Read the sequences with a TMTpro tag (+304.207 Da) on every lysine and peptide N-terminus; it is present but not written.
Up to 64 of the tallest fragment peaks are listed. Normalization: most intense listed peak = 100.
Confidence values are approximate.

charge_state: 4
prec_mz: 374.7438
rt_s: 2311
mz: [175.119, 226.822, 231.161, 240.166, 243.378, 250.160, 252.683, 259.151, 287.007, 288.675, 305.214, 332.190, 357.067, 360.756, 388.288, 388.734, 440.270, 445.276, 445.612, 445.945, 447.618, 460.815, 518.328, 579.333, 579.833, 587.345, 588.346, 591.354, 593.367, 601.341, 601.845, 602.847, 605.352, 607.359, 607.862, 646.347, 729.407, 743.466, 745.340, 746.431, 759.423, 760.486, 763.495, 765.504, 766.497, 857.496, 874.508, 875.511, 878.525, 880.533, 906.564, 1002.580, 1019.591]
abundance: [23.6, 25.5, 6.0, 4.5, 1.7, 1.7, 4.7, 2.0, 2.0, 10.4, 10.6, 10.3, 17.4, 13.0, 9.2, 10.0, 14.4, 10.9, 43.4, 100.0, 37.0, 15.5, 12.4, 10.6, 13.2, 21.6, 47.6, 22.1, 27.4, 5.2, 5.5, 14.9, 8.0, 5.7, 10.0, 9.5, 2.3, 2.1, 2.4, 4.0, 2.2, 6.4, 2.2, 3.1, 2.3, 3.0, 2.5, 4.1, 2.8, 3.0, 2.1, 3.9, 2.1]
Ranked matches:
1. RDSILKR, 99%
Mods: only the fixed ones
Error: -2.0 ppm
Bond coverage: 6 of 6
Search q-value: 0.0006
Measured neutral mass: 1494.946 Da
Stretches of unproven order: none
Peaks accounted for: 175.119 y1; 231.161 b1++; 288.675 b2++; 305.214 cleaved tag; 332.190 b3++; 360.756 y3++; 388.734 b4++; 445.276 b5++; 460.815 y5++; 518.328 y6++; 646.347 b3-NH3

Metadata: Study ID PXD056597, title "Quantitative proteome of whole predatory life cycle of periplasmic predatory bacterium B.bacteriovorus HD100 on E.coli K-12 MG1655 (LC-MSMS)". The sample derives from Bdellovibrio bacteriovorus HD100. Conditions of this sample: strain: HD100 and K-12 MG1655; material: cell pellet; genotype: wild type; medium: Ca/HEPES buffer. The peptides come from proteins digested with trypsin. MS used: Orbitrap Fusion Lumos.